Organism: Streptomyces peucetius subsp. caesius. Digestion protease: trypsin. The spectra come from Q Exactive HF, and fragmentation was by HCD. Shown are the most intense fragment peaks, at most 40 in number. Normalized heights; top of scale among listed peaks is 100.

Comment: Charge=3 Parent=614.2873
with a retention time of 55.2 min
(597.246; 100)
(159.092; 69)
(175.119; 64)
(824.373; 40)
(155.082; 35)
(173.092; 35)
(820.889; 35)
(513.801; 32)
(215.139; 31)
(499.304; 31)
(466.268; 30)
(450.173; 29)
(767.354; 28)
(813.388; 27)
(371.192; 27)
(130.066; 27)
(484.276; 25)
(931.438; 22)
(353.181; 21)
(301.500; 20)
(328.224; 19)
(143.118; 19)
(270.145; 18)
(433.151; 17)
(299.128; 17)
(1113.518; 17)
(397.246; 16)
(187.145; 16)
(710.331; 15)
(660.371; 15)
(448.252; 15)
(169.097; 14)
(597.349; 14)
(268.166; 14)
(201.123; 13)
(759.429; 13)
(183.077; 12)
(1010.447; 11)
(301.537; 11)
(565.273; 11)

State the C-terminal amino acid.
Arginine, i.e. R.

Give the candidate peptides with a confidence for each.
EAPERFTWGGIFC[Carbamidomethyl]DR - 0.99

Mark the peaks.
- y4, 597.25
- W immonium, 159.09
- y1, 175.12
- y7, 824.37
- a2, 173.09
- y13++, 820.89
- y3, 450.17
- y6, 767.35
- b7-H2O, 813.39
- a3, 270.15
- y3-NH3, 433.15
- y4++, 299.13
- b10-H2O, 1113.52
- y5, 710.33
- internal-AP, 169.10
- b2-H2O, 183.08
- y8, 1010.45
- b5-H2O, 565.27

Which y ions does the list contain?
y1, y3, y4, y5, y6, y7, y8 and y13.

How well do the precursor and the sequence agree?
Theoretical m/z = 614.2860, thus error = +2.1 ppm.

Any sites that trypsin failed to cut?
Missed sites: 1, after R5.